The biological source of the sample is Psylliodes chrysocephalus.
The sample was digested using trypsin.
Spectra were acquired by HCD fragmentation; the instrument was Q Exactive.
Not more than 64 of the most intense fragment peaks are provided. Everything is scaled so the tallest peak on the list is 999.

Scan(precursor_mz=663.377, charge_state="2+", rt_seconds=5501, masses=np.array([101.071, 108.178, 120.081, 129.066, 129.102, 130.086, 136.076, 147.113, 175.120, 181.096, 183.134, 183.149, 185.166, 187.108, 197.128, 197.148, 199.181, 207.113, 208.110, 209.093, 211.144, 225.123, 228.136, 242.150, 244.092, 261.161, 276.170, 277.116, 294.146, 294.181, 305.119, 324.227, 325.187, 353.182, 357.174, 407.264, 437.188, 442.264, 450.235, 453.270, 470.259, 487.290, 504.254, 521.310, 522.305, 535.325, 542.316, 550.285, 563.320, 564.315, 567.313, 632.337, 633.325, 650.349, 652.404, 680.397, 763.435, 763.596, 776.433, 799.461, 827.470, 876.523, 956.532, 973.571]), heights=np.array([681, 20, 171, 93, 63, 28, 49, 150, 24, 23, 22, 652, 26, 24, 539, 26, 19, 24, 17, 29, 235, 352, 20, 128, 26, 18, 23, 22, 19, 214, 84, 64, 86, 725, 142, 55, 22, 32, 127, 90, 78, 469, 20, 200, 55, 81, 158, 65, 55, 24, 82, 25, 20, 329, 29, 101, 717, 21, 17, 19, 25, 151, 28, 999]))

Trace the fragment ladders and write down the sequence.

The precursor sits at m/z 663.377 with charge 2+, so the neutral mass is 1324.739 Da.

y ladder, starting at 19.018 for water plus a proton, read from the C-terminus:
y1 147.113: +128.095 = K
y2 294.181: +147.068 = F
y3 407.264: +113.083 = L/I
y4 521.310: +114.046 = N
y5 650.349: +129.039 = E
y6 763.435: +113.086 = L/I
y7 876.523: +113.088 = L/I
y8 973.571: +97.048 = P
Final y -> MH+: 352.18 = a stretch that the mass alone does not identify

The b series is read from the N-terminus and starts from a proton (1.007):
b ion 225.123: +224.116 = a stretch that the mass alone does not identify
b ion 353.182: +128.059 = Q
b ion 450.235: +97.053 = P
b ion 563.320: +113.085 = L/I

Reading, N- to C-terminus: (224.116 Da)QPLLENLFK (unresolved stretches are given as masses). Leu and Ile weigh the same, so both are written L.

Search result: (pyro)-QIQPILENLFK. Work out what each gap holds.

224.116 = (pyro)-QI (calculated 224.116)
Whole peptide: calculated 1324.739 Da, measured 1324.739.

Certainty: very strong
Fragment matches:
m/z 101.071: imm Q
m/z 120.081: imm F
m/z 129.102: y1-18
m/z 130.086: y1-17
m/z 147.113: y1
m/z 183.149: internal PI-28
m/z 197.128: a2
m/z 207.113: b2-18
m/z 211.144: internal PI
m/z 225.123: b2
m/z 228.136: internal NL
m/z 242.150: internal IQ
m/z 244.092: internal EN
m/z 261.161: internal LF
m/z 276.170: y2-18
m/z 294.181: y2
m/z 324.227: internal PIL
m/z 325.187: a3
m/z 353.182: b3
m/z 357.174: internal LEN
m/z 407.264: y3
m/z 450.235: b4
m/z 453.270: internal PILE
m/z 470.259: internal ILEN
m/z 487.290: y8^2+
m/z 521.310: y4
m/z 535.325: a5
m/z 542.316: y9-18^2+
m/z 563.320: b5
m/z 567.313: internal PILEN
m/z 632.337: y5-18
m/z 633.325: y5-17
m/z 650.349: y5
m/z 680.397: internal PILENL
m/z 763.435: y6
m/z 876.523: y7
m/z 973.571: y8